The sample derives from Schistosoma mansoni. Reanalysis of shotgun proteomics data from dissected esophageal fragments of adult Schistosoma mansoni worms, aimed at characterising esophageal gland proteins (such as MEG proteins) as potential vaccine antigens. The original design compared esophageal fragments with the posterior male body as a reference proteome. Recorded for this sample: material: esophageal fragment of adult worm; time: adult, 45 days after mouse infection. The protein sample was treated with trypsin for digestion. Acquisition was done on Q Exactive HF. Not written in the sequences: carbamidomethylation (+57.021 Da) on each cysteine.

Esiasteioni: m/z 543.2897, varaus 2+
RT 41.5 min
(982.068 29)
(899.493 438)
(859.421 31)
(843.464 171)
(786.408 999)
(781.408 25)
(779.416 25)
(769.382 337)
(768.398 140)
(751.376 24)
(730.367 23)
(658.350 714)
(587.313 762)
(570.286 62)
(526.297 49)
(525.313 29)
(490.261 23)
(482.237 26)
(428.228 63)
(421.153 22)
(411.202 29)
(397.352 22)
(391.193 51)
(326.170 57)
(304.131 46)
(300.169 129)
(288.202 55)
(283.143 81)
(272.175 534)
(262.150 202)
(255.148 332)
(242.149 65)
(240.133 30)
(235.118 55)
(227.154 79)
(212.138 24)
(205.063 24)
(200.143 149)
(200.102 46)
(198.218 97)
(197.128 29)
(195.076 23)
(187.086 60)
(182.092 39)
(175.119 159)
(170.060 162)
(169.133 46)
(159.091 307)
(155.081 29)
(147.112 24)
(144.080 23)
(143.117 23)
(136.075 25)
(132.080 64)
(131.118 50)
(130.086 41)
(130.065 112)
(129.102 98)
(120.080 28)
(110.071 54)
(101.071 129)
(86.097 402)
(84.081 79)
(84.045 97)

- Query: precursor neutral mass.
  1084.565 Da, i.e. (m/z − 1.00728) × 2.

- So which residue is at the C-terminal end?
  It is arginine (R).

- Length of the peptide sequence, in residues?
  Number of residues: 9.

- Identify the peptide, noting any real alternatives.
  - WLQAPVESR - 0.99

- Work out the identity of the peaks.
  * 786.408 = y7
* 587.313 = y5
* 658.350 = y6
* 272.175 = a2
* 899.493 = y8
* 86.097 = immonium L/I
* 769.382 = y7-NH3
* 159.091 = immonium W
* 262.150 = y2
* 175.119 = y1
* 768.398 = y7-H2O
* 300.169 = b2
* 101.071 = immonium Q
* 84.045 = immonium E-H2O
* 242.149 = int(LQ)
* 428.228 = b3
* 570.286 = y5-NH3
* 326.170 = int(PVE)
* 391.193 = y3
* 169.133 = int(PV-CO)
* 200.102 = int(QA)
* 197.128 = int(PV)
* 411.202 = b3-NH3
* 482.237 = b4-NH3
* 490.261 = y4

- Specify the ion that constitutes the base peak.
  m/z 786.408 is y7: the last 7 residues (QAPVESR), charge 1+.

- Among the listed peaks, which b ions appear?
  b2 and b3.

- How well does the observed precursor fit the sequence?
  The calculated value is m/z 543.2905, and the resulting error is -1.6 ppm.

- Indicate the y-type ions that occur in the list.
  y1, y2, y3, y4, y5, y6, y7 and y8.